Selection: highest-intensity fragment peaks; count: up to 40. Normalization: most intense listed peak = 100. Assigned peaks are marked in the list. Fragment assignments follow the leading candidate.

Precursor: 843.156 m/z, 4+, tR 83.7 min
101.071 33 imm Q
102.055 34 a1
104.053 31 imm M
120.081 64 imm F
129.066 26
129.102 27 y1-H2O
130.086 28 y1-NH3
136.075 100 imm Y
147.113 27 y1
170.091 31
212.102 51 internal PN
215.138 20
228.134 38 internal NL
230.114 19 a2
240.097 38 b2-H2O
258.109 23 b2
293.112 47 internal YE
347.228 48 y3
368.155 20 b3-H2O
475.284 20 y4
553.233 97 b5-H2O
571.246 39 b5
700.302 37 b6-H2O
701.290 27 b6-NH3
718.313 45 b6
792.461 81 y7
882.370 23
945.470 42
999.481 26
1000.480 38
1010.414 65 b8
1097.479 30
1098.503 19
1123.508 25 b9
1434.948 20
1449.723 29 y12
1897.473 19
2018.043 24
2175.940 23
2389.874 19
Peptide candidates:
* EQQNAFYEILN(deam)MPNLNEEQRN(deam)GFIQSLK - 30%
* EQQNAFYEILNMPNLN(deam)EEQRN(deam)GFIQSLK - 20%
* EQQNAFYEILNMPN(deam)LNEEQRN(deam)GFIQSLK - 20%
Too few site-determining ions to place the modification firmly.
Neutral mass: 3368.595 Da

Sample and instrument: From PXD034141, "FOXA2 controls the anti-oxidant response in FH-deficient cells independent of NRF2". The sample was obtained from Mus musculus. Experimental condition: strain: Fh1fl/fl cell line; material: cells; genotype: wild type (Fh1 floxed); time: 48 hours culture; extract: RIME immunoprecipitation, on-bead tryptic digest. Proteolysis was carried out with trypsin. Setup: Q Exactive HF, HCD.